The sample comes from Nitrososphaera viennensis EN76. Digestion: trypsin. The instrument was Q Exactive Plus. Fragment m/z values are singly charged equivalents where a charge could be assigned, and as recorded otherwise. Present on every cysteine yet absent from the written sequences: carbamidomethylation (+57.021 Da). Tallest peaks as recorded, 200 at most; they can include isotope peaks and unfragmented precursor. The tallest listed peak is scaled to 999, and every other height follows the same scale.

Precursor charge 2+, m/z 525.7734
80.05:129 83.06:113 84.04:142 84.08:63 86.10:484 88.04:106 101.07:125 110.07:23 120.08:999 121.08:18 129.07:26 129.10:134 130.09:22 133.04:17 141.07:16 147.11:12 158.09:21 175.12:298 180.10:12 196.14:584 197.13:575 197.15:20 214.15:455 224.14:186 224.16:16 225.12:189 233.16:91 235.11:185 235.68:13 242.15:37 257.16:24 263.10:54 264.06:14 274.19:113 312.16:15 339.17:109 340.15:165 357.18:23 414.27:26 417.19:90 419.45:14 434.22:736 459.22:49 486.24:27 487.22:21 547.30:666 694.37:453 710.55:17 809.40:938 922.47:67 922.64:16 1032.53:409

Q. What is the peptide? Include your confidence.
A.
1. QLDFICVR	0.99

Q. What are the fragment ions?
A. 175.12 y1, 274.19 y2, 434.22 y3, 547.30 y4, 694.37 y5, 809.40 y6, 242.15 b2, 357.18 b3, 158.09 y1-17, 257.16 y2-17, 417.19 y3-17, 224.14 b2-18, 225.12 b2-17, 339.17 b3-18, 340.15 b3-17, 486.24 b4-18, 487.22 b4-17, 101.07 a1, 214.15 a2, 235.11 internal DF-28, 263.10 internal DF, 84.04 imm(Q-17), 86.10 imm(L/I), 88.04 imm(D), 120.08 imm(F), 133.04 imm(C(cam)), 121.08 imm(F) 13C

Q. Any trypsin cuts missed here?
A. No missed cleavages.

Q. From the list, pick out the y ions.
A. y1, y2, y3, y4, y5 and y6.

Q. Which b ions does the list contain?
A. b2 and b3.